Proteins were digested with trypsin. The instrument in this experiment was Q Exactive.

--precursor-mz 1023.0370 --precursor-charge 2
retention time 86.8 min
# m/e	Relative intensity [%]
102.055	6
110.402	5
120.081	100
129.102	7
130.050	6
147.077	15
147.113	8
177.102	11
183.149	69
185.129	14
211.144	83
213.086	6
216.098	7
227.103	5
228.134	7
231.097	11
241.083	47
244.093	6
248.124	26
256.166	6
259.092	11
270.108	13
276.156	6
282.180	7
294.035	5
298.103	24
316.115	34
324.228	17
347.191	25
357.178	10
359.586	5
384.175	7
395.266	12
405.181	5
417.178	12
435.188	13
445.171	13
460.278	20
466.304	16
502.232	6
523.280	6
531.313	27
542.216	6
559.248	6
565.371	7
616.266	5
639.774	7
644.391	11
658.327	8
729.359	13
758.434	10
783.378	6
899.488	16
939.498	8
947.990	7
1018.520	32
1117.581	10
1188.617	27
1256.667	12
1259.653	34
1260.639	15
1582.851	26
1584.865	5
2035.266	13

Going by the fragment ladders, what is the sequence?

Precursor m/z 1023.0370, charge 2+, neutral mass 2044.059 Da.

y ladder from the C-terminus, baseline water + proton = 19.018:
y1 147.113: +128.095 = K
y2 276.156: +129.043 = E
y3 347.191: +71.035 = A
y4 460.278: +113.087 = L/I
y5 531.313: +71.035 = A
y6 644.391: +113.078 = L/I
y7 758.434: +114.043 = N
y9 1018.520: +260.086 = a gap that could be E + M
y10 1117.581: +99.061 = V
y11 1188.617: +71.036 = A
y12 1259.653: +71.036 = A
Whole peptide (MH+) minus the last y ion: 785.41 = a gap (residues unknown)

b ions, from the N-terminus, starting at a proton (1.007):
b2 259.092: +258.085 = a gap consistent with E + E
b3 316.115: +57.023 = G

Joining the ladders at b 316.115 and y 1259.653: 470.31 = a gap (residues unknown)

Together the steps give [gap 258.085]G[gap 470.31]AAV[gap 260.086]NLALAEK, with each open stretch written as its mass. I and L are not distinguished.

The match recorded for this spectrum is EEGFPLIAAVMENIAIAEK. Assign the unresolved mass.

EE accounts for the 258.085 gap (calc. 258.085).
FPLI accounts for the 470.31 gap (calc. 470.289).
ME accounts for the 260.086 gap (calc. 260.083).
Peptide mass: 2044.055 Da (calculated).

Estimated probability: 99%
Peak annotations: 120.081 is immonium F; 211.144 is internal-PL; 183.149 is internal-PL-CO; 241.083 is b2-H2O; 316.115 is b3; 1259.653 is y12; 1018.520 is y9; 531.313 is y5; 1188.617 is y11; 347.191 is y3; 298.103 is b3-H2O; 460.278 is y4; 324.228 is internal-PLI; 466.304 is internal-PLIAA; 185.129 is internal-IA; 445.171 is b4-H2O; 395.266 is internal-PLIA; 644.391 is y6; 259.092 is b2; 231.097 is a2; 1117.581 is y10; 357.178 is internal-ENI; 758.434 is y7; 147.113 is y1; 216.098 is internal-EN-CO; 228.134 is internal-NI; 129.102 is y1-H2O; 565.371 is internal-PLIAAV; 276.156 is y2; 102.055 is a1; 244.093 is internal-EN; 256.166 is internal-IAA; 542.216 is b5-H2O